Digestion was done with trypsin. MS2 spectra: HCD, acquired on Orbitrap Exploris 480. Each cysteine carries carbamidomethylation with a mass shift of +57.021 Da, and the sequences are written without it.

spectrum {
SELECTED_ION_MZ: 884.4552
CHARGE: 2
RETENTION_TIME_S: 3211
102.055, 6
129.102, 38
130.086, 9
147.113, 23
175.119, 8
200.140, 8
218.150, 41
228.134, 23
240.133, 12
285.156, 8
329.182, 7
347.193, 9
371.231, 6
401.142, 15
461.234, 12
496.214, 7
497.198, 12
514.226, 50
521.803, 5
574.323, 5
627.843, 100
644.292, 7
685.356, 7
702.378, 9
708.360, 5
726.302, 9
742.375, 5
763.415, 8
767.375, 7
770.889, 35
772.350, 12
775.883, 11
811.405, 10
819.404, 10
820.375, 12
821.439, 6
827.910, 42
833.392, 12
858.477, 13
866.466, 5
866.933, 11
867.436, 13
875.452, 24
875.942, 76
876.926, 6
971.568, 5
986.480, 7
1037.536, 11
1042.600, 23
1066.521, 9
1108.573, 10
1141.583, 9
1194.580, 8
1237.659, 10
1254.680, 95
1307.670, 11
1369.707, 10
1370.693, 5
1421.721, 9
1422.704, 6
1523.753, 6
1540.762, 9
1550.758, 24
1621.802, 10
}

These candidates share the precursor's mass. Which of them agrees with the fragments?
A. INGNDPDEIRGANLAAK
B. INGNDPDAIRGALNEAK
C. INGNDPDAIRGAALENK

B, that is, INGNDPDAIRGALNEAK. Matched b and y ions per candidate: 20 for A, 30 for B and 23 for C.

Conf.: 0.99
Explained peaks:
* 627.843 = y12(2+)
* 1254.680 = y12
* 875.942 = precursor-NH3(2+)
* 514.226 = b5
* 827.910 = y16(2+)
* 218.150 = y2
* 129.102 = y1-H2O
* 770.889 = y15(2+)
* 875.452 = precursor-H2O(2+)
* 1550.758 = b15
* 1042.600 = y10
* 147.113 = y1
* 228.134 = b2
* 401.142 = internal-NGND
* 858.477 = y8
* 461.234 = y4
* 497.198 = b5-NH3
* 775.883 = b15(2+)
* 1307.670 = b13
* 1621.802 = b16
* 819.404 = y16-NH3(2+)
* 1237.659 = y12-NH3
* 1369.707 = y13
* 811.405 = b16(2+)
* 726.302 = b7
* 1540.762 = y15
* 702.378 = y7
* 130.086 = y1-NH3
* 1421.721 = b14
* 1066.521 = b10
* 347.193 = y3
* 200.140 = a2
* 1194.580 = b12
* 285.156 = b3
* 329.182 = y3-H2O
* 767.375 = b15-NH3(2+)
* 496.214 = b5-H2O
* 685.356 = y13(2+)
* 102.055 = imm E
* 1523.753 = y15-NH3
* 521.803 = y10(2+)
* 742.375 = y14(2+)
* 574.323 = y5
* 971.568 = y9